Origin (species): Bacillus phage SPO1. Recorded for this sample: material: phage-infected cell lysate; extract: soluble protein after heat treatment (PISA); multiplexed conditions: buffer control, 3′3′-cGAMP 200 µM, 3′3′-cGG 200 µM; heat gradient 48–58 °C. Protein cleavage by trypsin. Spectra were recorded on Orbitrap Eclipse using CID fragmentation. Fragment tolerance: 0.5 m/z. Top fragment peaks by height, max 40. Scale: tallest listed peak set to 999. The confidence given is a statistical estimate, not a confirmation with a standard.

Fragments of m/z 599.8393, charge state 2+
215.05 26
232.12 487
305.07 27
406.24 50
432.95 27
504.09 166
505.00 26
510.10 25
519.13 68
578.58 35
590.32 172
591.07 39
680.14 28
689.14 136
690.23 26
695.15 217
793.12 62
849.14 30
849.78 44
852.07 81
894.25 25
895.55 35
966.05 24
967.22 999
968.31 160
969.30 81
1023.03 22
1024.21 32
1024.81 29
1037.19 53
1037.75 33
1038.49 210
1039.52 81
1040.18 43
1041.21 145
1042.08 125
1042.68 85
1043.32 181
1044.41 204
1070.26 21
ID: [TMTpro]-TIAVYDGR
Confidence: 99%
Other contenders: n/a
PTMs: a TMTpro tag on the N-terminus
Elemental formula: C47[13C]7H88N12[15N]2O16
Error: -3.2 ppm
Matched intensity: 54%
Backbone bonds with an ion: 7 of 7
Peptide ends: one end was not made by the enzyme
Peak labels: 232.12 = y2, 305.07 = y5++, 406.24 = b1, 510.10 = y4, 519.13 = b2, 590.32 = b3, 680.14 = y6, 689.14 = b4, 690.23 = b4 13C, 793.12 = y7, 852.07 = b5, 967.22 = b6, 968.31 = b6 13C, 1024.21 = b7